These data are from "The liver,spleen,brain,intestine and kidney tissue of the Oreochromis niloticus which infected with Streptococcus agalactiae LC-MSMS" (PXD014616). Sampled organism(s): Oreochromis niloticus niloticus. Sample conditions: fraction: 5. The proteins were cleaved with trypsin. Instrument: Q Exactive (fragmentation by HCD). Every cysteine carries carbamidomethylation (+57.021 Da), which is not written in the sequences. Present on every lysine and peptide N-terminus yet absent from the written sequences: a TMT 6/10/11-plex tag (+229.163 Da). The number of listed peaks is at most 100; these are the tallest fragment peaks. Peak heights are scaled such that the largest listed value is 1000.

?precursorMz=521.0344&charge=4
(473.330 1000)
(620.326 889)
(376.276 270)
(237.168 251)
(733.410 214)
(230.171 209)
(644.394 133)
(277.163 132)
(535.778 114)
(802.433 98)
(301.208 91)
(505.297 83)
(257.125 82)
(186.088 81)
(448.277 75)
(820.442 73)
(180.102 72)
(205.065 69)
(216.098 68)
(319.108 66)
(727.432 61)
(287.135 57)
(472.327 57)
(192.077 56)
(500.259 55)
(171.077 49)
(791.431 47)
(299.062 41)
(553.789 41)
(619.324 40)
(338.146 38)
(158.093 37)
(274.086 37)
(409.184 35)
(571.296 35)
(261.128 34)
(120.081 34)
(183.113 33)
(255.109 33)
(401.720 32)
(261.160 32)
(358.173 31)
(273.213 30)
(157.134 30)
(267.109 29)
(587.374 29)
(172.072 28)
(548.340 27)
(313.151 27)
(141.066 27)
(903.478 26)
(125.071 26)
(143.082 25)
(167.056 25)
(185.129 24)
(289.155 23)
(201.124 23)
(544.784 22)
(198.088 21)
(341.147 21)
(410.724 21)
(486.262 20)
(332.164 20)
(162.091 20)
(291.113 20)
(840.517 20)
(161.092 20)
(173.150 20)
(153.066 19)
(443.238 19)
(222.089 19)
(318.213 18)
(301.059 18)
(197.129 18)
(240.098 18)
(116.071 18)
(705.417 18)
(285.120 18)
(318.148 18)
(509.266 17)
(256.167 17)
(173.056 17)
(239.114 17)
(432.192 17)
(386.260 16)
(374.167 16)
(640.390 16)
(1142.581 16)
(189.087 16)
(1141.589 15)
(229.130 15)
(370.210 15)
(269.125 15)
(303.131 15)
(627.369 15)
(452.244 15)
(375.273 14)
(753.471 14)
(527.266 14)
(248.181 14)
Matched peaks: y2+ at 473.330 | b4+ at 620.326 | y1+ at 376.276 | y2++ at 237.168 | b5+ at 733.410 | cleaved tag at 230.171 | y4+ at 644.394 | b6-H2O+ at 802.433 | b1+ at 301.208 | b3+ at 505.297 | int. NAA at 257.125 | int. NA at 186.088 | b2+ at 448.277 | b6+ at 820.442 | int. M[Oxidation]G at 205.065 | int. TN at 216.098 | int. M[Oxidation]GN at 319.108 | y5-CH4SO+ at 727.432 | int. TNA at 287.135 | int. ST-H2O at 171.077 | y5+ at 791.431 | int. NA-CO at 158.093 | int. IM[Oxidation] at 261.128 | immonium F at 120.081 | int. LS-H2O at 183.113 | int. TNAA at 358.173 | a1+ at 273.213 | int. AI-CO at 157.134 | y3+ at 587.374 | int. GN at 172.072 | b7-H2O+ at 903.478 | int. AA at 143.082 | int. AI at 185.129 | int. LS at 201.124 | int. TN-H2O at 198.088 | int. AIM[Oxidation] at 332.164 | y6-CH4SO+ at 840.517 | int. ST-CO at 161.092 | a5+ at 705.417 | int. STN-H2O at 285.120 | int. IM[Oxidation]G at 318.148 | int. AAI at 256.167 | int. GD at 173.056 | int. IM[Oxidation]GN at 432.192 | int. STNA at 374.167 | int. ST at 189.087 | int. NAAI at 370.210 | int. GNP at 269.125 | int. STN at 303.131 | y4-NH3+ at 627.369
Assignment: AFGDLSTNAAIM[Oxidation]GNPK
Confidence in the match: almost certain
Modifications: oxidation on M12; Elemental formula: C85[13C]8H151N21[15N]2O28S; Calculated monoisotopic mass: 2080.1029 Da; Explained intensity: 75%; Protein match: Hemoglobin subunit epsilon 1 (HBE1, A0A669B8U4); Protein positions: 105-120; Taxon: Oreochromis niloticus; Neutral mass: 2080.108 Da